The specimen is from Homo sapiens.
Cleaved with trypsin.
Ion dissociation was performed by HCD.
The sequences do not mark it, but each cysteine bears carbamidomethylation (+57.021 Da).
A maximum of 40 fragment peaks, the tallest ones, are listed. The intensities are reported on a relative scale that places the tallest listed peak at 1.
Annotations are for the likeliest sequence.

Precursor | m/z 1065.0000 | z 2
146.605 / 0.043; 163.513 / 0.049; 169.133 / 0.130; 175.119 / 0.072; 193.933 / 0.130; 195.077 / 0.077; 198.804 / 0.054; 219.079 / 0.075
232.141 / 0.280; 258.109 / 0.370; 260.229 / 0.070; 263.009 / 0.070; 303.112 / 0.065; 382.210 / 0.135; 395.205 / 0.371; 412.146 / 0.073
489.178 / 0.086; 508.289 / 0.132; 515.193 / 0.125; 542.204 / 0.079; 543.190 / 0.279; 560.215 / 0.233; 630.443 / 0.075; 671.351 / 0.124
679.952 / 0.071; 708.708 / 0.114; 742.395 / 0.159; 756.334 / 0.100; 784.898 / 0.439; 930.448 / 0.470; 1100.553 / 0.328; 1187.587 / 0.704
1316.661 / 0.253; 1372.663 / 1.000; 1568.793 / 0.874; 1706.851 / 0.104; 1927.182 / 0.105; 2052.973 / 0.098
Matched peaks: y13 (1372.663), y15 (1568.793), y11 (1187.587), y8 (930.448), y15^2 (784.898), y3 (395.205), b3 (258.109), y10 (1100.553), y2 (232.141), b6-NH3 (543.190), b6 (560.215), y6 (742.395), int(PVGQ) (382.210), y4 (508.289), y5 (671.351), b8 (756.334), b6-H2O (542.204), y1 (175.119), int(MGN) (303.112)
Possible sequences:
  AADMGNPVGQSGLGMAYLYGR with an M+1 precursor - very likely
Modified residues: none
Theoretical neutral mass: 2126.9877 Da
Matched intensity: 78%
From protein: Protein sel-1 homolog 1 (SEL1L, Q9UBV2)
Protein's organism: Homo sapiens
Measured neutral mass: 2127.985 Da (M+1 peak)